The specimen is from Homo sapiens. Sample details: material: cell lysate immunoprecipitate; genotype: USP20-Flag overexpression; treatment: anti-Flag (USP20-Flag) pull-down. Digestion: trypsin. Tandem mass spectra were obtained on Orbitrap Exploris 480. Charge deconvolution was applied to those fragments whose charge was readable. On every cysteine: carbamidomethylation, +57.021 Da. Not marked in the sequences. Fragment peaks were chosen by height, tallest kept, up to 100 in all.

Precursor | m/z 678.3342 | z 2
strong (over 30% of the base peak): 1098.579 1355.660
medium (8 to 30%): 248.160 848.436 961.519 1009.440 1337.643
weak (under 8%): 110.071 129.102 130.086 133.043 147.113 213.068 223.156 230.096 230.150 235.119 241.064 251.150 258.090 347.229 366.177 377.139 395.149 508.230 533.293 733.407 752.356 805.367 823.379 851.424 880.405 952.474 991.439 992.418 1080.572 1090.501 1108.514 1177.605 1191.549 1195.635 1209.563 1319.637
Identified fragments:
y1 147.113
y2 248.160
y3 347.229
y5 533.293
y7 733.407
y8 848.436
y9 961.519
y10 1098.579
y11 1195.635
b2 258.090
b3 395.149
b4 508.230
b7 823.379
b8 880.405
b9 1009.440
b10 1108.514
b11 1209.563
y1-H2O 129.102
y1-NH3 130.086
y2-H2O 230.150
y10-H2O 1080.572
b3-H2O 377.139
b7-H2O 805.367
b9-H2O 991.439
b10-H2O 1090.501
b11-H2O 1191.549
a1 133.043
a2 230.096
precursor 1355.660
internal HL-CO 223.156
internal PH 235.119
internal HL 251.150
internal HLD 366.177
immonium H 110.071
Ranking: {"CPHLDSIGEVTK": 0.99}
Mods: only the fixed ones
Monoisotopic mass: 1354.6551 Da
Backbone bonds with an ion: 10 of 11
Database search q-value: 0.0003
From protein: Ubiquitin carboxyl-terminal hydrolase 20 (USP20, Q9Y2K6)
Organism: Homo sapiens
Cleavage: one end was not made by the enzyme
Stretches of unproven order: S6-I7